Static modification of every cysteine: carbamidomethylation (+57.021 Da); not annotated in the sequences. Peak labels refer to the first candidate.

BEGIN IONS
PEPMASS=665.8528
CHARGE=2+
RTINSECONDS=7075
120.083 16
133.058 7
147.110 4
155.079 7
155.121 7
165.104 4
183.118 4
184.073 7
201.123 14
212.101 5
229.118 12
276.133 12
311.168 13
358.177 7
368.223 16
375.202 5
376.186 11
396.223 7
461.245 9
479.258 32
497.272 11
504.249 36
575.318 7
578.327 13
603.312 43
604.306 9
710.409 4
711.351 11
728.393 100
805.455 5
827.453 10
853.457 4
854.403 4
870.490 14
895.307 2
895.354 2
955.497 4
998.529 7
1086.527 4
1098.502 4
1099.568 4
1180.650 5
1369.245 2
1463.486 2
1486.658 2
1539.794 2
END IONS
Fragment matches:
ion	m/z
y8	728.393
b5	603.312
b4	504.249
F immonium	120.083
a2	201.123
int FQ	276.133
b2	229.118
b3	376.186
int PGIGAT	497.272
y9	827.453
b3-H2O	358.177
int PGIGA	396.223
a5	575.318
b10	998.529
int FQV	375.202
b12-H2O	1180.650
b8-NH3	853.457
b11	1099.568
Likeliest peptide: DLFQVPGIGATVN - very high
Chemical formula: C60H95N15O19 | Precursor error: -1.4 ppm | Cleavage: one end was not made by the enzyme

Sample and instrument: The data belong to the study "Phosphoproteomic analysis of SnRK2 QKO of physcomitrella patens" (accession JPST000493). The sample: organism: Physcomitrella patens. Digestion enzyme: trypsin. Note that the instrument was TripleTOF 5600.